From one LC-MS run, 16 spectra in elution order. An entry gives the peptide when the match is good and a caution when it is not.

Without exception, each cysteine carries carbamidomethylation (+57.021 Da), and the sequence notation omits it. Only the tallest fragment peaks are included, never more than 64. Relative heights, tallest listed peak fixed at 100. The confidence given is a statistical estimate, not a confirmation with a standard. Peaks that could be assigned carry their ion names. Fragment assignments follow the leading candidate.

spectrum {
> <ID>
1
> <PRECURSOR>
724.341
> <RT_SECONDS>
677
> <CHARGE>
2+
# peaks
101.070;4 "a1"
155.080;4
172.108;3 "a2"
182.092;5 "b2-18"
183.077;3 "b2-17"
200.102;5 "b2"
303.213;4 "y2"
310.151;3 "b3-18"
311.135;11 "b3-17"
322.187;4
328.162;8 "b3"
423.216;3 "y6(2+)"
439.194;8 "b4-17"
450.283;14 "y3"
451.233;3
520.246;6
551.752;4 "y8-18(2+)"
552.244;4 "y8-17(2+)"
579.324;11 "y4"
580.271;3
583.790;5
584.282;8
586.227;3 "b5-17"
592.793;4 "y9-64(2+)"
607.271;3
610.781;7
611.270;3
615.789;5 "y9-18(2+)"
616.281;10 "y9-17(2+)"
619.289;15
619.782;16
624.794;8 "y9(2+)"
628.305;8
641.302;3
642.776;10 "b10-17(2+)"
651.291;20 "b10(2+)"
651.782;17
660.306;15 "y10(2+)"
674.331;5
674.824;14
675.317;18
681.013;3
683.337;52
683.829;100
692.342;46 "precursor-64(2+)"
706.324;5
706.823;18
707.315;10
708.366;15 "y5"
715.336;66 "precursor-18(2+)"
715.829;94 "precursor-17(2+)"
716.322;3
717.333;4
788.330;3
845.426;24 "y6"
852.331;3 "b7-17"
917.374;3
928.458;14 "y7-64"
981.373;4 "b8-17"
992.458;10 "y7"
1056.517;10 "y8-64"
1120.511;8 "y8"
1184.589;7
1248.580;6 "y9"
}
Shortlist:
  QAQQM(ox)HEEFRK [near certain]
Calculated monoisotopic mass: 1446.6674 Da

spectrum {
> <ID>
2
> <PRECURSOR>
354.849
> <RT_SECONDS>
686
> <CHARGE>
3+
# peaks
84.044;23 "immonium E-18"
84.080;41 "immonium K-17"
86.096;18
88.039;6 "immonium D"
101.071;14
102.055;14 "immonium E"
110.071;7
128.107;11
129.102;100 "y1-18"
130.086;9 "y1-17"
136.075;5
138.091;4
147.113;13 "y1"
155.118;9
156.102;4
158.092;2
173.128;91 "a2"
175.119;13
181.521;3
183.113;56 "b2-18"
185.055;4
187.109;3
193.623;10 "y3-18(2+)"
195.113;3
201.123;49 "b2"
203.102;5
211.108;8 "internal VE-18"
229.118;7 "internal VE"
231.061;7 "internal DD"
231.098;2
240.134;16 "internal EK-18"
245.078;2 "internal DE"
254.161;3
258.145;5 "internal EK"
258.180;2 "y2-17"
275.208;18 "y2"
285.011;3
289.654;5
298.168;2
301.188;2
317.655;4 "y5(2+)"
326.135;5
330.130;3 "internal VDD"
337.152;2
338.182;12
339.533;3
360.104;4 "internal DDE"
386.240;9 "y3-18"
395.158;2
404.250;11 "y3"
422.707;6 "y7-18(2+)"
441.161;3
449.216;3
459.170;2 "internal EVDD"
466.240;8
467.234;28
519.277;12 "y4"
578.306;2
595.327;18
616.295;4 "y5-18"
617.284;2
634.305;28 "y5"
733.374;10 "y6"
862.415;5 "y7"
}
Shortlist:
  TVEVDDEKK [near certain]
Calculated monoisotopic mass: 1061.5241 Da

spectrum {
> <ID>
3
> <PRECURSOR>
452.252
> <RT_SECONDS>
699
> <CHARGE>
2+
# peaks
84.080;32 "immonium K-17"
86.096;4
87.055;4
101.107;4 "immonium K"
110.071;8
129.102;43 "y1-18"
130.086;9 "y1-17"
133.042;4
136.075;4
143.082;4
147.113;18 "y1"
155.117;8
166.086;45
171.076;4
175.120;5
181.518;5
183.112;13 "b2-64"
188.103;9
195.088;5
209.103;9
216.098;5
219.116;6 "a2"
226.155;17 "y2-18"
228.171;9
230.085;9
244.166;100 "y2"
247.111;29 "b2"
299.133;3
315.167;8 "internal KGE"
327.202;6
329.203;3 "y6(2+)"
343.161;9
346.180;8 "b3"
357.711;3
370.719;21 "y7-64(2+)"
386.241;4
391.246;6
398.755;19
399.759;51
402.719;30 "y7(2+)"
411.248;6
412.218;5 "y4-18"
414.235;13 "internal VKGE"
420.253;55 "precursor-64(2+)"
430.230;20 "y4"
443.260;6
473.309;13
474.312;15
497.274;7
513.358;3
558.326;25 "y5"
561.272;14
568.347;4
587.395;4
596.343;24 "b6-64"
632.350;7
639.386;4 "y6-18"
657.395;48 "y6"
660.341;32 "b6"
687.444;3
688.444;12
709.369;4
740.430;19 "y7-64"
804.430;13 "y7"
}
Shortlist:
  VM(ox)VKGEPK [near certain]
Calculated monoisotopic mass: 902.4895 Da

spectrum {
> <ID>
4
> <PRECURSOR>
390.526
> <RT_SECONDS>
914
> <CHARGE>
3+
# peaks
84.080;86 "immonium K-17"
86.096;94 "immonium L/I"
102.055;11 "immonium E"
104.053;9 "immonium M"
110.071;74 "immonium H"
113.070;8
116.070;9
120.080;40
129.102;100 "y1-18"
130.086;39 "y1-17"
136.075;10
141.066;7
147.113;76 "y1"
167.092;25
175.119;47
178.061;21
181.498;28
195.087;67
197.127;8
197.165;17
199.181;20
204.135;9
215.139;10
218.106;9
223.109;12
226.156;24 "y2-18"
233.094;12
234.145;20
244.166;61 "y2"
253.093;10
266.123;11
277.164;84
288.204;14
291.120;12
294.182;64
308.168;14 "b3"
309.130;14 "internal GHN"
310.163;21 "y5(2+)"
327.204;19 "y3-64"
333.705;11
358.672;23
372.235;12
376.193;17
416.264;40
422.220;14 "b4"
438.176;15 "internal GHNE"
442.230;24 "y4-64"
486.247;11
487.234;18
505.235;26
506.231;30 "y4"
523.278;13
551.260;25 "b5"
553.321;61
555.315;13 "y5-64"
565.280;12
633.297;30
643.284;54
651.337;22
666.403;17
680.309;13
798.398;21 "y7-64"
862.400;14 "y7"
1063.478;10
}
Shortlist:
  LGHNELDM(ox)PK [near certain]
Calculated monoisotopic mass: 1168.5547 Da

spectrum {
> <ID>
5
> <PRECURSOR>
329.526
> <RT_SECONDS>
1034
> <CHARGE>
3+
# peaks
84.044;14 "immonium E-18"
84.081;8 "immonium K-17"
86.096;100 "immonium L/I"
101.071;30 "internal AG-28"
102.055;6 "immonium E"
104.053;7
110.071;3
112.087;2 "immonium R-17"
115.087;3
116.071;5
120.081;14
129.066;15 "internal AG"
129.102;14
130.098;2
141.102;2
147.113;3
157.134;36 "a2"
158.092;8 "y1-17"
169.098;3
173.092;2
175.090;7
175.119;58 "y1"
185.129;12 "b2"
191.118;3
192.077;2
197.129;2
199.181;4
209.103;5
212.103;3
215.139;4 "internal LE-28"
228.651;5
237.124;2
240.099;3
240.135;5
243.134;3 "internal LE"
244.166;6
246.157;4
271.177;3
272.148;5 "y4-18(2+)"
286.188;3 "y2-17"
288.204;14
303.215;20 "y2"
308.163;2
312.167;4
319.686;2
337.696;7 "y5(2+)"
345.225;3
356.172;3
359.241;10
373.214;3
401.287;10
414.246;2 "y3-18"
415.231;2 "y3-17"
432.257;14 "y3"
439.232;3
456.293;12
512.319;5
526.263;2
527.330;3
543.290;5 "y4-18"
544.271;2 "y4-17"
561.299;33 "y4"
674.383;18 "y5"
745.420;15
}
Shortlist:
  LAAGLEEKR [very likely]
Calculated monoisotopic mass: 985.5556 Da

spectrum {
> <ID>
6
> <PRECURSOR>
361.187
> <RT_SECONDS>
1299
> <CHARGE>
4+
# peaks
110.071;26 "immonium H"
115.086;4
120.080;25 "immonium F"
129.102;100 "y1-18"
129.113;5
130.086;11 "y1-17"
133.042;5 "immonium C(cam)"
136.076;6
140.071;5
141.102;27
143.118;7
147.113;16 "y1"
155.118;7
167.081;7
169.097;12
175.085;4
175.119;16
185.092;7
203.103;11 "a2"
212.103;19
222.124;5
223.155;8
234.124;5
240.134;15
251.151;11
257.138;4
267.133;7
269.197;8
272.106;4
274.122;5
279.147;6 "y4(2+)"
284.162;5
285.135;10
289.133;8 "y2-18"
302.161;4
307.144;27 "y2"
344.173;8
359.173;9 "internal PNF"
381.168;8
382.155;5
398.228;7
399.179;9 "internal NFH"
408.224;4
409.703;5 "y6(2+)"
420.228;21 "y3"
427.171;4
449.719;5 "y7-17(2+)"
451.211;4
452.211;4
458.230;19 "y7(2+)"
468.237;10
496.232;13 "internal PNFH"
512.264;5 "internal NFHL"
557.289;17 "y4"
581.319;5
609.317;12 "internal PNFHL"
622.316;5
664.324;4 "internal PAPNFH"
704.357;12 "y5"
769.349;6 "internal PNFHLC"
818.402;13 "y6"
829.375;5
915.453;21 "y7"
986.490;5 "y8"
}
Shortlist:
  TEKPAPNFHLCK [near certain]
Calculated monoisotopic mass: 1440.7184 Da

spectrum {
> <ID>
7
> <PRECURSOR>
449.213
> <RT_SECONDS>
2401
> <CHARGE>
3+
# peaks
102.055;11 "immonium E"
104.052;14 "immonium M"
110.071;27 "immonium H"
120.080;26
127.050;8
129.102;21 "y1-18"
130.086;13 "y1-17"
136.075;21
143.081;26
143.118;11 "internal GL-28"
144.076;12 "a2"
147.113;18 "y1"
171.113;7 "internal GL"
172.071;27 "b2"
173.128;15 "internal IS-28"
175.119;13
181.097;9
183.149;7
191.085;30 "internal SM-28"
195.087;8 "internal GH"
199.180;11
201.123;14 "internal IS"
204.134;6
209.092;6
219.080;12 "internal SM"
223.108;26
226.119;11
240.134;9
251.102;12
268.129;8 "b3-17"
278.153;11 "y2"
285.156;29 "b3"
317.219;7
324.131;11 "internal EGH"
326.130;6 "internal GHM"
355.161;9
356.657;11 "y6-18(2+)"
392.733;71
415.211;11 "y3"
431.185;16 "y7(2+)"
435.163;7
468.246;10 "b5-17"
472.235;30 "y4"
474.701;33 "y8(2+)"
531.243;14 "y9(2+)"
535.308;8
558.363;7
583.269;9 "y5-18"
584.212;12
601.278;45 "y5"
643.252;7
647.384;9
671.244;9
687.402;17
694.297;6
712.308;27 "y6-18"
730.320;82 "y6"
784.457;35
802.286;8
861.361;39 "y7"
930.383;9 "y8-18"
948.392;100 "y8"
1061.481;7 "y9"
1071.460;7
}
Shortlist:
  NGLISMEEGHMK [near certain]
Calculated monoisotopic mass: 1344.6166 Da

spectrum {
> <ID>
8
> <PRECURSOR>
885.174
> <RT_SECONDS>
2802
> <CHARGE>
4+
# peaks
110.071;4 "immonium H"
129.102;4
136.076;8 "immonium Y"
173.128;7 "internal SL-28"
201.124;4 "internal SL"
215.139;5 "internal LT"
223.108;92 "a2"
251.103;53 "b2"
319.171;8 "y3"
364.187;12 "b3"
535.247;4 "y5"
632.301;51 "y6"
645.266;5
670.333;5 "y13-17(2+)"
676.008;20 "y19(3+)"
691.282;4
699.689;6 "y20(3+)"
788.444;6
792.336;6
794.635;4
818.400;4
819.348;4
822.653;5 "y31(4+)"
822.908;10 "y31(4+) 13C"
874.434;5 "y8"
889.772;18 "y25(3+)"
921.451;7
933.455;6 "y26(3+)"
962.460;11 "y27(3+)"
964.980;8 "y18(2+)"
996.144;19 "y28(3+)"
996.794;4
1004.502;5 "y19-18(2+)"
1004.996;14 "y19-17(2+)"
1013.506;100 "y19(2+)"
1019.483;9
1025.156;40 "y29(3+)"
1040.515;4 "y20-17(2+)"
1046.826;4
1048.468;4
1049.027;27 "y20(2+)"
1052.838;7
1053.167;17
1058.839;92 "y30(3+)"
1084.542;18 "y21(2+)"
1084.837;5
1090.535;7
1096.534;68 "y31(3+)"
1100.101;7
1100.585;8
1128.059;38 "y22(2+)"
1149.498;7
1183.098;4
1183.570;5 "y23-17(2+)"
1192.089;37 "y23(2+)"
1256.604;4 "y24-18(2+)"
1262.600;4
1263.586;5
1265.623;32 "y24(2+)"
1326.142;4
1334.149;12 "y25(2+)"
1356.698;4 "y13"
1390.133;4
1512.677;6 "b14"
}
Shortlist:
  SYLTSTSMHFQSAAPSSQNRPGSLQNKPSESGR [near certain]
Calculated monoisotopic mass: 3536.6703 Da

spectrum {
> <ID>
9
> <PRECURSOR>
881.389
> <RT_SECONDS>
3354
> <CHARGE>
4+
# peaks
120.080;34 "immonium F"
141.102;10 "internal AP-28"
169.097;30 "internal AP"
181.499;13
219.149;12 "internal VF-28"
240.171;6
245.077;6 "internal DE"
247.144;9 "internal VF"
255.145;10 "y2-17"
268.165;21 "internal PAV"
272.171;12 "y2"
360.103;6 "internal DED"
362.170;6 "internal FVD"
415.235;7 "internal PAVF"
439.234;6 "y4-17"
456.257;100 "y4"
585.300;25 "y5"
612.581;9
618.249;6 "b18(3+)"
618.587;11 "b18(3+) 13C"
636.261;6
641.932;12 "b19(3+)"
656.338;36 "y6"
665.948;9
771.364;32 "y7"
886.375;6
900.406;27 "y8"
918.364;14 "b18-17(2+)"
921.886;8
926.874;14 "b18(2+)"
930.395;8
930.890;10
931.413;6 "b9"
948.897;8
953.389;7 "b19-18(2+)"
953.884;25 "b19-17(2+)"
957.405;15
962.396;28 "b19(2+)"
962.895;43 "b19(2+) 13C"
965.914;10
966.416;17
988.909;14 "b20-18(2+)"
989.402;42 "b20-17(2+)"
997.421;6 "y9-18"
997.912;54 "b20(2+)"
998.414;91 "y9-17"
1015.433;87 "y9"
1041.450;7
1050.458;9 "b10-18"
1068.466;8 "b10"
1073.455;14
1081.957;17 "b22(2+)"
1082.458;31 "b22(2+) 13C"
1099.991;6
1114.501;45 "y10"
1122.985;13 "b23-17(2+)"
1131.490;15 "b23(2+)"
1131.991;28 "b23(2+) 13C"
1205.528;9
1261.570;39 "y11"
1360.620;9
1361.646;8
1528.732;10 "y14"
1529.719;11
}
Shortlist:
  QGTGYMVGHHTM(ox)SSTM(ox)GGAAPAVFVDEDAEPSPR [likely]
  QGTGYM(ox)VGHHTM(ox)SSTMGGAAPAVFVDEDAEPSPR [long shot]
  QGTGYM(ox)VGHHTMSSTM(ox)GGAAPAVFVDEDAEPSPR [long shot]
These differ only in where the modification sits.

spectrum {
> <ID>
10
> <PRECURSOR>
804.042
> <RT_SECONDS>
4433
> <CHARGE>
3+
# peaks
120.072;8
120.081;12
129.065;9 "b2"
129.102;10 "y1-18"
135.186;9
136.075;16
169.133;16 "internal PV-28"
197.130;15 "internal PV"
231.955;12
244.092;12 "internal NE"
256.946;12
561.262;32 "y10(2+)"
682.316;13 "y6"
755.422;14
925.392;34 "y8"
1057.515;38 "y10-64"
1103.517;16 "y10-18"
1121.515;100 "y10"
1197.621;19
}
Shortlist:
  GAESVNEGLTISMPVNEETGM(ox)TK [toss-up]

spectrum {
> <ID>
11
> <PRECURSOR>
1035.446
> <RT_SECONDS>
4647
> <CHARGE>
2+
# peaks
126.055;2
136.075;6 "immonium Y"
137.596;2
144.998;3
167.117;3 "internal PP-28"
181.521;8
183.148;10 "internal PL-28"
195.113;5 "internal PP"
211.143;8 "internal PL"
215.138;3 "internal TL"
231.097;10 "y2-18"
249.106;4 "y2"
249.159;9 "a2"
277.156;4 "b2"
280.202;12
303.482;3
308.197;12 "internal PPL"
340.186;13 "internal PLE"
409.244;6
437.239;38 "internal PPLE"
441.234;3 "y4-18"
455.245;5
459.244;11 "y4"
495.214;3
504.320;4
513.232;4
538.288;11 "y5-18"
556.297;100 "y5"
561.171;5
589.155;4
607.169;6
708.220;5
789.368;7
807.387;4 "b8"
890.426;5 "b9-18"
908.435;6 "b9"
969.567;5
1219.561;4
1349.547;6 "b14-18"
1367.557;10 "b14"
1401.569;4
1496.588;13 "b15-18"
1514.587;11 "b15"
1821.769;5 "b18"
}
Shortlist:
  LYSGDGTLTGGDDDM(ox)PPLET [very likely]
Calculated monoisotopic mass: 2068.8783 Da

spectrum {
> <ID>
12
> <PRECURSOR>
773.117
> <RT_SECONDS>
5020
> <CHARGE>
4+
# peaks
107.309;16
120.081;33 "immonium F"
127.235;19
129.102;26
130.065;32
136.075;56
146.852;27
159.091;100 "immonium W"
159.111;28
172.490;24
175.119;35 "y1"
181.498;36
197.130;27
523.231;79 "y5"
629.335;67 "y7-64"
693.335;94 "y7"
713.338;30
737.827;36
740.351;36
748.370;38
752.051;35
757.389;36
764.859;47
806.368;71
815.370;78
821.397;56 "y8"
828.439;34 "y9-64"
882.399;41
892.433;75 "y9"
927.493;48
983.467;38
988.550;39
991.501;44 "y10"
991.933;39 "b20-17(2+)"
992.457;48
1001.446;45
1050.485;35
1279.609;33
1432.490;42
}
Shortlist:
  QQQM(ox)AGGQHNFGGLGTWAGGVVAQGLSGM(ox)GR [toss-up]

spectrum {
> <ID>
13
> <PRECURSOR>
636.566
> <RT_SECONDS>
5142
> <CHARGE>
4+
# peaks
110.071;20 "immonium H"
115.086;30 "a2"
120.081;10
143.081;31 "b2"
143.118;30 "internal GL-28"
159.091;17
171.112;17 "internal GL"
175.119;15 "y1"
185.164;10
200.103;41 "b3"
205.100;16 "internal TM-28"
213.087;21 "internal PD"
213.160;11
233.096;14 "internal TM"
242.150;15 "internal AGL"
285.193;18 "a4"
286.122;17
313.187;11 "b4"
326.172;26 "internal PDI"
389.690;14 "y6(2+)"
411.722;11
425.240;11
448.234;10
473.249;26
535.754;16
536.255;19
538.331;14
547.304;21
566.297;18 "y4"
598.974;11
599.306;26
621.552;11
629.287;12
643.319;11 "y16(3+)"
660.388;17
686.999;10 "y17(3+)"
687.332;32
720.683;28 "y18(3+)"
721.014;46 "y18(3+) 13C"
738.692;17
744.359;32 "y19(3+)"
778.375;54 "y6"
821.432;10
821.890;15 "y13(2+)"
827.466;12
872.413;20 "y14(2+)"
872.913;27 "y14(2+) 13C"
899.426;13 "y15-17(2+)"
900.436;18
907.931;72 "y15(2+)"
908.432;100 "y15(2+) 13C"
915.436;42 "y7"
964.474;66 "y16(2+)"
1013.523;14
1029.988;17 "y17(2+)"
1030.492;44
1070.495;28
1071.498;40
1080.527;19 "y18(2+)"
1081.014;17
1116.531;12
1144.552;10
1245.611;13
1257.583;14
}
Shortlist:
  AAGLATMIATMRPDIDHPDEYVR [near certain]
Calculated monoisotopic mass: 2542.2308 Da

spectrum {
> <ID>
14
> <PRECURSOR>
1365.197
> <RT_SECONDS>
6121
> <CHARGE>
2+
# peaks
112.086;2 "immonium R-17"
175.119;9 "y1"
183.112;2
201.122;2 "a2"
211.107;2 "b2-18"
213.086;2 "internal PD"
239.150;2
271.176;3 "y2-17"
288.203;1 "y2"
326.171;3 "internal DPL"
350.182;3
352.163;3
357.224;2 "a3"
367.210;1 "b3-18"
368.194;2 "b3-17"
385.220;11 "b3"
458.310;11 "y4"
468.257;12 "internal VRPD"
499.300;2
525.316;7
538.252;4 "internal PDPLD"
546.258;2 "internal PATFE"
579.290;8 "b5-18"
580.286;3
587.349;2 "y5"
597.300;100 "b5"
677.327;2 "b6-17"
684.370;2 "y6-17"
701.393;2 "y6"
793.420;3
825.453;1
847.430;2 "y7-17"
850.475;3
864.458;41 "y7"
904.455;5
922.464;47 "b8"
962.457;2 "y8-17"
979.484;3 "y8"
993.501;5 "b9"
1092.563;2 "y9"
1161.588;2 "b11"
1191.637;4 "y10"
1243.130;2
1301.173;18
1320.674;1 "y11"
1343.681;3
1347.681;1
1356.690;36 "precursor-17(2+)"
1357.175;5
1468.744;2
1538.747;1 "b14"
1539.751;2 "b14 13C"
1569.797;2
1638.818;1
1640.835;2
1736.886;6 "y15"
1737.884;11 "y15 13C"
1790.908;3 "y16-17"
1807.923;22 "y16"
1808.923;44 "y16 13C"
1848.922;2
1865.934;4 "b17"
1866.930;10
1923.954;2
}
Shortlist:
  EVRPDPLDAPATFEVLDYNEGILR [near certain]
Calculated monoisotopic mass: 2728.3708 Da

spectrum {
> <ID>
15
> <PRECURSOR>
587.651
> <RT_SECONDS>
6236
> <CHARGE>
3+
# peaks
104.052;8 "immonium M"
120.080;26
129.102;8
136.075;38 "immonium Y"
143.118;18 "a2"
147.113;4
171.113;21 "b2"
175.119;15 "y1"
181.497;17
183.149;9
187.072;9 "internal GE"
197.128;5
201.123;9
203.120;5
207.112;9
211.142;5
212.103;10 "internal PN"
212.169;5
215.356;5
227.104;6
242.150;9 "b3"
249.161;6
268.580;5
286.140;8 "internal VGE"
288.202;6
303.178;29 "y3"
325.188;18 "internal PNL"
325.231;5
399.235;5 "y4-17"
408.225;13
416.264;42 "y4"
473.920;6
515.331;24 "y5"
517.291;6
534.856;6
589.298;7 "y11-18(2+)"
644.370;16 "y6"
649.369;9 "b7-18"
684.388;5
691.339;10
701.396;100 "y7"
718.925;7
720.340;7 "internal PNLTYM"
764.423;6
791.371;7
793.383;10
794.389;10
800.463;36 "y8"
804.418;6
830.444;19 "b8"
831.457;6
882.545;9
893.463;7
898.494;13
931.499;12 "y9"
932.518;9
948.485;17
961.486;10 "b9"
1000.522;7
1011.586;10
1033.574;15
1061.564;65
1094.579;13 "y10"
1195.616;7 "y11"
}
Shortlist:
  AVAPNLTYMVGEVIGAR [near certain]
Calculated monoisotopic mass: 1759.9291 Da

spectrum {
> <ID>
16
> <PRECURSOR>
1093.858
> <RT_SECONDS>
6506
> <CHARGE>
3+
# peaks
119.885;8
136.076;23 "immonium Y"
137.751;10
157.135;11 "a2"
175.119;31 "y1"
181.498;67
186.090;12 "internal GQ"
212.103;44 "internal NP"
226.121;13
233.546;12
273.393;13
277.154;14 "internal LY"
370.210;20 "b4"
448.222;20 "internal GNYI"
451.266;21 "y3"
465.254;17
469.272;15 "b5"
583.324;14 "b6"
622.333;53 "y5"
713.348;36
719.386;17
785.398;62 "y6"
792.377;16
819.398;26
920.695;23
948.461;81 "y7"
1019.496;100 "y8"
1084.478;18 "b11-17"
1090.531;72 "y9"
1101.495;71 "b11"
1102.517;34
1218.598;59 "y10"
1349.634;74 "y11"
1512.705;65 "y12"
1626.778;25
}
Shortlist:
  LAGQVNSEMGNPNLGTALYMQAAYYGNYIR [very likely]
Calculated monoisotopic mass: 3278.5489 Da

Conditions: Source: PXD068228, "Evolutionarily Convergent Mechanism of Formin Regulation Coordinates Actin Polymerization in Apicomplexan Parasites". The sample derives from Toxoplasma gondii ME49. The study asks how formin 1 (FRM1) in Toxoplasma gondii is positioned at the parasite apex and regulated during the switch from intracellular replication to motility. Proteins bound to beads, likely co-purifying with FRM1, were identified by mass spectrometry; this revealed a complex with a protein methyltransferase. Recorded for this sample: strain: ME49; extract: in-gel tryptic digest. The protease used was trypsin. Run on Orbitrap Eclipse.